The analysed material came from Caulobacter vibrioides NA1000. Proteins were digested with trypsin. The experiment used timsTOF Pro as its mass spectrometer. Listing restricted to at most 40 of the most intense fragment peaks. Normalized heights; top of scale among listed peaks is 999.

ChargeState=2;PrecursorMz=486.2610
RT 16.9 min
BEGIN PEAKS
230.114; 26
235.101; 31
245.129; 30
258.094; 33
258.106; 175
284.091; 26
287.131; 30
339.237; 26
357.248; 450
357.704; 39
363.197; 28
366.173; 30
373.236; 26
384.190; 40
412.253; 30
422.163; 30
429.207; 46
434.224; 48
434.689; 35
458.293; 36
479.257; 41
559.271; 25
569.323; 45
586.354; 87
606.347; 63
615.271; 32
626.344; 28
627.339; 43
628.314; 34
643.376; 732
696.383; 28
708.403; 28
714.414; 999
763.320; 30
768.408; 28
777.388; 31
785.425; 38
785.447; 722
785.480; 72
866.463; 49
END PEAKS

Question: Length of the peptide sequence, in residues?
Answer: 10 amino acid residues.

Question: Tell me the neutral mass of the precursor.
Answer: The expression (m/z − 1.00728) × 2 evaluates to 970.507 Da.

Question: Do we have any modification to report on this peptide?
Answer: No, none.

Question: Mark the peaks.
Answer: 357.248: y3 +PIK, 458.293: y4 +T, 586.354: y5 +Q, 643.376: y6 +G, 714.414: y7 +A, 357.704: y7^2, 785.447: y8 +A, 258.106: b3 +DAA, 615.271: b7, 339.237: y3-18, 569.323: y5-17, 626.344: y6-17, 768.408: y8-17, 230.114: a3, 287.131: internal GQT

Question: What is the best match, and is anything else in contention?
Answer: DAAAGQTPIK [99%]